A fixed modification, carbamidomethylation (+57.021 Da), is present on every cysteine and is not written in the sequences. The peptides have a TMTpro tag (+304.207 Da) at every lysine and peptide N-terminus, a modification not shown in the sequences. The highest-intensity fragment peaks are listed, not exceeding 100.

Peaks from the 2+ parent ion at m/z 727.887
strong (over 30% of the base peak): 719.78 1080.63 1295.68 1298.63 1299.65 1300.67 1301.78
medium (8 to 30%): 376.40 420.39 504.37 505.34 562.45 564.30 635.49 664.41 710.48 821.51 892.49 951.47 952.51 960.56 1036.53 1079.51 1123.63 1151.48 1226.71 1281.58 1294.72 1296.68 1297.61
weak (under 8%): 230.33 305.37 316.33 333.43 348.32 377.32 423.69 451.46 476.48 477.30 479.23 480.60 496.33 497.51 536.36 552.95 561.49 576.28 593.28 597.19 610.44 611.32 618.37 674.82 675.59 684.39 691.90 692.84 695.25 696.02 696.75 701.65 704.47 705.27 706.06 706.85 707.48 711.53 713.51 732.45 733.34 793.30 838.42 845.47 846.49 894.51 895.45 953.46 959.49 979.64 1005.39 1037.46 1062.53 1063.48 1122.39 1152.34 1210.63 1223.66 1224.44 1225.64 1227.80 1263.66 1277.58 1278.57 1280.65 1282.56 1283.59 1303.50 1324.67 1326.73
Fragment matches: y4 = 496.33, y5 +N = 610.44, y8 +GNL = 894.51, y9 +G = 951.47, y10 +Q = 1079.51, b1 +A = 376.40, b2 +Q = 504.37, b3 +G = 561.49, b4 +G = 618.37, b5 +N = 732.45, b6 +L = 845.47, b7 +N = 959.49, b10 +YSA = 1280.65, y4-NH3 = 479.23, y5-NH3 = 593.28, y10-NH3 = 1062.53, b10-NH3 = 1263.66, a1 = 348.32, parent-NH3++ = 719.78, b1 13C = 377.32
Sequence: AQGGNLNYSAR 99%
Elemental formula: C55[13C]7H100N18[15N]2O20
Monoisotopic mass: 1453.7598 Da
Bond coverage: 8 of 10
Protein: Lysosomal dipeptide transporter MFSD1 (MFSD1, Q9H3U5)

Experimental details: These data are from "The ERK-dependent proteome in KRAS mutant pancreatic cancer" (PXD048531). The sample was prepared from Homo sapiens. Conditions of this sample: material: cultured cells; health: pancreatic ductal adenocarcinoma (KRAS mutant); extract: total peptides (global proteome); multiplexed conditions: SCH772984 1 uM vs vehicle (DMSO), 1 h and 24 h; fraction: 16. The protein sample was treated with trypsin for digestion. Peptides were fragmented with CID and the spectra were recorded on Orbitrap Fusion Lumos. Expect fragment mass errors of up to 0.5 m/z.